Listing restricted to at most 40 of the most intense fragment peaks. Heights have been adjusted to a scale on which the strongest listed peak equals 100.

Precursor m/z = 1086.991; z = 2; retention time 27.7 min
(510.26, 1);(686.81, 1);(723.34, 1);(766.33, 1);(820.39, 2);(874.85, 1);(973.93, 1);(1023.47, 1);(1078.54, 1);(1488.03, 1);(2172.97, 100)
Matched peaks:
mz,ion
723.34,y6
820.39,y7
2172.97,prec
Peptide call: EVQQDTTAEDVHPTDVTC[+57.0215]K (60%) or something else (40%)
Measured neutral mass: 2171.967 Da

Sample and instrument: Protein digestion was performed with trypsin. MS used: timsTOF Pro.